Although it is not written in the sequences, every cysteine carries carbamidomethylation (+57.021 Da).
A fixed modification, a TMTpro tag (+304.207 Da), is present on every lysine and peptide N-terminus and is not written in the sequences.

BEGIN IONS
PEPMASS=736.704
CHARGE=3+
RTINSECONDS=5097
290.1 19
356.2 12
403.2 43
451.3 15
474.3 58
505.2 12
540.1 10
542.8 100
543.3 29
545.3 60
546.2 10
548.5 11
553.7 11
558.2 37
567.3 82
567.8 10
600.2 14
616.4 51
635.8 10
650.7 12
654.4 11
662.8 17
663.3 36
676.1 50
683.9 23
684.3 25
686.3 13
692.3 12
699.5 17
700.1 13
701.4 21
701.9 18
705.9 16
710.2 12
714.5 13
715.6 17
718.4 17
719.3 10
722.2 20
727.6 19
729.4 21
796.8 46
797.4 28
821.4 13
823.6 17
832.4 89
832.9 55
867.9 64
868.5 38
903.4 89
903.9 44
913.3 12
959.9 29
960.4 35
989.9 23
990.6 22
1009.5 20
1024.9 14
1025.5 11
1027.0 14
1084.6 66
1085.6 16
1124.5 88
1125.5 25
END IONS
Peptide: YVPEDTDPEELAAALDR, probability 0.99
Elemental formula: C90[13C]7H151N21[15N]2O35
Calculated mass: 2207.0918 Da
Share of listed intensity explained: 58%
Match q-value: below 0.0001
Taxon: Streptomyces formicae
Stretches of unproven order: Y1-V2, P3-D5, P8-E9, D16-R17
What each peak is:
y2	290.1
y3	403.2
y4	474.3
y10^2	542.8
y5	545.3
y5 13C	546.2
b2	567.3
y11^2	600.2
y6	616.4
y12^2	650.7
b9^2	676.1
y7	729.4
b11^2	796.8
y15^2	821.4
b12-H2O^2	823.6
b12^2	832.4
b13^2	867.9
b14^2	903.4
b15^2	960.4
b6	1009.5
y10	1084.6
y10 13C	1085.6
b7	1124.5
b7 13C	1125.5

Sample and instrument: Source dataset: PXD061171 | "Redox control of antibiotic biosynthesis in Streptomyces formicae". Sample source (organism): Streptomyces formicae. Experimental condition: material: whole-cell biomass; medium: SFM agar; time: 5 days growth. Peptides were produced with trypsin as the protease. The spectra come from Orbitrap Eclipse, and fragmentation was by CID. Expect fragment mass errors of up to 0.5 m/z.